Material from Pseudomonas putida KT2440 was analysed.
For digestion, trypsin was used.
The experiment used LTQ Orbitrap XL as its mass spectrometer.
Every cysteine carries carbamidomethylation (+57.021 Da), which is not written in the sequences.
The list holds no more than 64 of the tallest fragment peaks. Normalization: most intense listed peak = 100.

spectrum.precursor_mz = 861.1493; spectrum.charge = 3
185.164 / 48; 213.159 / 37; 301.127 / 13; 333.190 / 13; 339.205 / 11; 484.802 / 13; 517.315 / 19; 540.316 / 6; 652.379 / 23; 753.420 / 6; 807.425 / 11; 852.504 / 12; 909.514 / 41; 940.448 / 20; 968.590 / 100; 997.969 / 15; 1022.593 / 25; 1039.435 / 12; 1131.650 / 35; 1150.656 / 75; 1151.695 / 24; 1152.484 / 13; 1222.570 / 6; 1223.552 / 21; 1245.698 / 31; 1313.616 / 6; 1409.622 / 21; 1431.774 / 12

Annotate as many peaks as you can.
m/z 968.590: y8
m/z 1150.656: b12
m/z 909.514: b9
m/z 1131.650: y9
m/z 1245.698: y10
m/z 1022.593: b10
m/z 652.379: b6
m/z 517.315: y4
m/z 333.190: y2
m/z 301.127: internal WN
m/z 484.802: y8^2+
m/z 852.504: b8
m/z 1431.774: y11
m/z 807.425: b15^2+
m/z 339.205: internal PIQ
m/z 753.420: b7
m/z 540.316: b11^2+

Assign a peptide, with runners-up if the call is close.
REPLGVTVGIGAWNYPIQIALWK
Reliability: almost certain, 99%

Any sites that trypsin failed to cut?
missed=1; after R1.

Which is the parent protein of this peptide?
Betaine aldehyde dehydrogenase (betB, Q88CW7), residues 140 to 162.